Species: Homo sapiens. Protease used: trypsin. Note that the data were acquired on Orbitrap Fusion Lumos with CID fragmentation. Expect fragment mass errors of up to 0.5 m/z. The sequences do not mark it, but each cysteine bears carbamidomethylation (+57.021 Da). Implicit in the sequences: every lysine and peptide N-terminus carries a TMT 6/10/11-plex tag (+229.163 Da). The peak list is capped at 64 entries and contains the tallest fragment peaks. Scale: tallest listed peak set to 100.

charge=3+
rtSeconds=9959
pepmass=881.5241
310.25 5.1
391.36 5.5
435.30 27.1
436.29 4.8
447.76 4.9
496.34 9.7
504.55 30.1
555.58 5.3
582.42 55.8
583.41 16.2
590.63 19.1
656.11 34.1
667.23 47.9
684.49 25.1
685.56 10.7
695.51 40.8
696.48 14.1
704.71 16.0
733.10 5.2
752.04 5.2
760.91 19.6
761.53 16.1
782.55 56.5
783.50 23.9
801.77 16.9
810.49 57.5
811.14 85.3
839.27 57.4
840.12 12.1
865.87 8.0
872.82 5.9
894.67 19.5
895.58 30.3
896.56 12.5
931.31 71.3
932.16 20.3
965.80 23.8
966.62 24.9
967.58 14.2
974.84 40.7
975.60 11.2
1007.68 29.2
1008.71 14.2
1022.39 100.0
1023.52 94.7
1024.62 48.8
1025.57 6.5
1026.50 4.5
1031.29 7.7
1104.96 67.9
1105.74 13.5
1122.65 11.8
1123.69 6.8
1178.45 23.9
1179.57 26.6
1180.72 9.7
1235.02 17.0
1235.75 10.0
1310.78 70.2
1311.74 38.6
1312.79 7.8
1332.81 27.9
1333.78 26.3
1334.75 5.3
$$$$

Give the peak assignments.
435.30 y3 +FLR, 582.42 y4 +F, 695.51 y5 +I, 782.55 y6 +S, 895.58 y7 +L, 966.62 y8 +A, 1122.65 y10 +VG, 1235.75 y11 +L, 1332.81 y12 +P, 667.23 y12^2+, 555.58 b3 +VIL, 684.49 b4 +E, 391.36 b5^2+ +P, 894.67 b6 +L, 1007.68 b7 +I, 504.55 b7^2+, 590.63 b9^2+ +GD, 1310.78 b10 +M, 656.11 b10^2+, 704.71 b11^2+ +P, 760.91 b12^2+ +L, 810.49 b13^2+ +V, 839.27 b14^2+ +G, 931.31 b16^2+ +AL, 974.84 b17^2+ +S, 1031.29 b18^2+ +I, 1104.96 b19^2+ +F, 1178.45 b20^2+ +F, 1235.02 b21^2+ +L, 752.04 b12-H2O^2+, 801.77 b13-H2O^2+, 965.80 b17-H2O^2+, 1022.39 b18-H2O^2+, 436.29 y3 isotope, 583.41 y4 isotope, 685.56 b4 isotope, 696.48 y5 isotope, 783.50 y6 isotope, 896.56 y7 isotope, 967.58 y8 isotope, 1008.71 b7 isotope, 1123.69 y10 isotope, 1311.74 b10 isotope, 1333.78 y12 isotope

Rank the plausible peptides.
VILEPLIGDMPLVGALSIFFLR, probability 99%